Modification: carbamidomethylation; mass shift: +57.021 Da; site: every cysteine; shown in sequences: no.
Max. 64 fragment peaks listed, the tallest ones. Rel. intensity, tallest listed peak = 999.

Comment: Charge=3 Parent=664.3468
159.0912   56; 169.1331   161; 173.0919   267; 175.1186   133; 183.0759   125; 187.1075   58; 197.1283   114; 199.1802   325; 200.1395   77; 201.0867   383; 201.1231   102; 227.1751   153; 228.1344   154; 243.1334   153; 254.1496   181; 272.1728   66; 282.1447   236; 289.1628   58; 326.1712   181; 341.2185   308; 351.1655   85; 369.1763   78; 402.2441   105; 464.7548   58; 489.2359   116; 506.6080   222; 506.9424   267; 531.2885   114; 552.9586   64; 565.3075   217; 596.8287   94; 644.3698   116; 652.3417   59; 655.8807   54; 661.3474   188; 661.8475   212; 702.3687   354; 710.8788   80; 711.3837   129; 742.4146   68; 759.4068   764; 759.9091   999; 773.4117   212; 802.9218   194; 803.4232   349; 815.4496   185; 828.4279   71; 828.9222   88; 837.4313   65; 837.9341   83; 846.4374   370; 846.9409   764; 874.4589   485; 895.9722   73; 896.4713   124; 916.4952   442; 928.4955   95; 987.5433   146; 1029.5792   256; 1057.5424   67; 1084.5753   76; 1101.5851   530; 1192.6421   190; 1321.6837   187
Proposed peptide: EAVSSPVEYLTLHYQVR [99%]
Theoretical neutral mass: 1990.0160 Da | Share of listed intensity explained: 61% | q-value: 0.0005 | Protein: Regulator of nonsense transcripts 1 homolog (UPF1, Q9FJR0) | Protein's organism: Arabidopsis thaliana | Neutral mass: 1990.019 Da | Order taken from the database: E1-A2, Q15-V16
Assigned peaks: {"internal PV-CO": 169.1331, "a2": 173.0919, "y1": 175.1186, "b2-H2O": 183.0759, "internal VS": 187.1075, "internal PV": 197.1283, "internal QV-CO": 200.1395, "b2": 201.0867, "internal QV": 228.1344, "b3-H2O": 282.1447, "internal PVE": 326.1712, "b4-H2O": 369.1763, "y3": 402.2441, "internal PVEY": 489.2359, "y4": 565.3075, "y9 2+": 596.8287, "y10 2+": 661.3474, "y10 2+ isotope": 661.8475, "y5": 702.3687, "y11 2+": 710.8788, "y11 2+ isotope": 711.3837, "y12 2+": 759.4068, "y12 2+ isotope": 759.9091, "y13 2+": 802.9218, "y13 2+ isotope": 803.4232, "y6": 815.4496, "y14-H2O 2+": 837.4313, "y14-H2O 2+ isotope": 837.9341, "y14 2+": 846.4374, "y15 2+": 895.9722, "y15 2+ isotope": 896.4713, "y7": 916.4952, "y8": 1029.5792, "y9": 1192.6421, "y10": 1321.6837}

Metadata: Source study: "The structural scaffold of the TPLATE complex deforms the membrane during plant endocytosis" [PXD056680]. The biological material was derived from Arabidopsis thaliana. The proteins had been digested by trypsin.